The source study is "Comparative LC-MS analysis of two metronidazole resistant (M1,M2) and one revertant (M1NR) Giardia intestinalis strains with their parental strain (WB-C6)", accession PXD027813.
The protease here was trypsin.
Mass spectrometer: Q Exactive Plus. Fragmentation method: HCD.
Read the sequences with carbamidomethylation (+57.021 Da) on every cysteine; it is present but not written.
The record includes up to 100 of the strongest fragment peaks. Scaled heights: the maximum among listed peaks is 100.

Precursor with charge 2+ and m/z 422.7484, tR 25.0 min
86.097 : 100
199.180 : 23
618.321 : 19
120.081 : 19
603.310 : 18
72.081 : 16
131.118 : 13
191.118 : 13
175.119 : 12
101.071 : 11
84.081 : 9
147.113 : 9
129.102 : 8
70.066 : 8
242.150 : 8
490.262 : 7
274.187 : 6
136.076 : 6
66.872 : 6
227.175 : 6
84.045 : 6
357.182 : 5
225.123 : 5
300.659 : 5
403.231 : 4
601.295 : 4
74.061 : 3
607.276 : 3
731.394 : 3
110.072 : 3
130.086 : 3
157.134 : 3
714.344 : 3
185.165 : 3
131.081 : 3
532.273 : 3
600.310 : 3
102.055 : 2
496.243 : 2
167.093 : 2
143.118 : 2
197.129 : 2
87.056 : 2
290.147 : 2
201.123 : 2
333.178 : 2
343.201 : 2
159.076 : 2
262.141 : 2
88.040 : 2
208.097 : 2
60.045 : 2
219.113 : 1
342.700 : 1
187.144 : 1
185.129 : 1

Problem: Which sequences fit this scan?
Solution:
  LLQSEVR | very high

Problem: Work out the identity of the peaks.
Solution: immonium S at 60.045, immonium V at 72.081, immonium E-H2O at 84.045, immonium L/I at 86.097, immonium Q at 101.071, immonium E at 102.055, y1 at 175.119, a2 at 199.180, b2 at 227.175, int(LQ) at 242.150, y2 at 274.187, y5-H2O++ at 300.659, y3 at 403.231, y4 at 490.262, y5-H2O at 600.310, y5-NH3 at 601.295, y5 at 618.321

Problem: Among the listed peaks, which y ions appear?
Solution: y1, y2, y3, y4 and y5.

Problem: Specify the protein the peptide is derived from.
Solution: Uncharacterized protein (GL50803_0086761, A8BIY8, Giardia intestinalis), residues 411 to 417.